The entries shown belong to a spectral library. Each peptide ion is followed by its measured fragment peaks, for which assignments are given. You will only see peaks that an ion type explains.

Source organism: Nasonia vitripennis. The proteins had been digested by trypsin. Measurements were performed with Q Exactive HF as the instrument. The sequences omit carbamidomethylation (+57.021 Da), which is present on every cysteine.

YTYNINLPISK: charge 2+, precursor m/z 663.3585
(129.102 139) = y1-H2O
(130.086 52) = y1-NH3
(136.075 999) = imm(Y)
(147.112 70) = y1
(173.128 199) = internal IS-CO
(183.149 51) = internal LP-CO
(200.139 41) = internal NI-CO
(201.123 92) = internal IS
(211.143 20) = internal LP
(216.134 41) = y2-H2O
(228.134 59) = internal NI
(234.145 163) = y2
(237.123 400) = a2
(247.107 102) = b2-H2O
(265.118 216) = b2
(278.113 142) = internal YN
(298.174 37) = internal PIS
(379.160 18) = internal TYN
(410.170 53) = b3-H2O
(426.266 48) = y4-H2O
(444.281 656) = y4
(542.222 18) = b4
(557.365 122) = y5
(671.408 218) = y6
(784.488 124) = y7
(898.535 161) = y8
(1044.563 40) = y9-NH3
(1061.599 198) = y9
(1162.641 46) = y10
Chance of being right: 99%

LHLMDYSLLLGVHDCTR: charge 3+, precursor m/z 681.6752
(175.119 187) = y1
(223.155 213) = a2
(251.150 999) = b2
(344.646 170) = y5++
(364.233 264) = b3
(436.195 156) = y3
(479.228 93) = y8++
(551.221 193) = y4
(592.306 92) = y10++
(688.276 375) = y5
(787.347 174) = y6
(840.399 128) = y14++
(842.379 152) = b7-H2O
(844.370 814) = y7
(860.396 160) = b7
(896.936 123) = y15++
(897.434 164) = y15++ M+1
(955.477 108) = b8-H2O
(957.457 515) = y8
(1070.538 247) = y9
(1086.564 125) = b9
Chance of being right: 99%